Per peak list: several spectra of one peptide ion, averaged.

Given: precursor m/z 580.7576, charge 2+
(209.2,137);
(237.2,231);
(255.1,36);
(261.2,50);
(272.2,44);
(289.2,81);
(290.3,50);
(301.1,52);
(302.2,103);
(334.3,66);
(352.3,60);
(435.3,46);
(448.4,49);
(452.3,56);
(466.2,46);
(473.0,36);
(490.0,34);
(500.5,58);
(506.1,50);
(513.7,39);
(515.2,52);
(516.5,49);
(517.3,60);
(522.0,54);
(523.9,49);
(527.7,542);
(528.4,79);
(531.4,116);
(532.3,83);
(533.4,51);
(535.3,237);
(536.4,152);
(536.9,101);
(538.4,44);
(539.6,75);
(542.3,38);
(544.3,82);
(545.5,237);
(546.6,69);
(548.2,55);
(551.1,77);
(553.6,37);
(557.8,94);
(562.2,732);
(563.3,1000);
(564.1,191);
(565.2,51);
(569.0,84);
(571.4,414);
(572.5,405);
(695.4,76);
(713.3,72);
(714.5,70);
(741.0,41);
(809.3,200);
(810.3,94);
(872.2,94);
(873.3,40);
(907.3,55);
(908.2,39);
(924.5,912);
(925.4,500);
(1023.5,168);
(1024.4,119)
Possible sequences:
1. HVDNYNENR | 99%
PTMs: none
Molecular formula: C47H69N17O18
Theoretical neutral mass: 1159.5006 Da
Source protein: Pre-mRNA-splicing factor cwf21 (cwf21, O14161)
Residues: 207-215
Species: Schizosaccharomyces pombe
Order not shown by the fragments: N6-E7, N8-R9
Peak assignments: a2 (209.2), b2 (237.2), y2-NH3 (272.2), y2 (289.2), b3-H2O (334.3), b3 (352.3), b4 (466.2), y4-NH3 (515.2), y4 (532.3), prec-H2O²⁺ (571.4), y5 (695.4), y6 (809.3), y6 isotope (810.3), y7-NH3 (907.3), y7-NH3 isotope (908.2), y7 (924.5), y7 isotope (925.4), y8 (1023.5), y8 isotope (1024.4)

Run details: Sample: Schizosaccharomyces pombe. Which fragmentation method? CID. Fragments were measured at unit resolution, so match them within 0.5 m/z.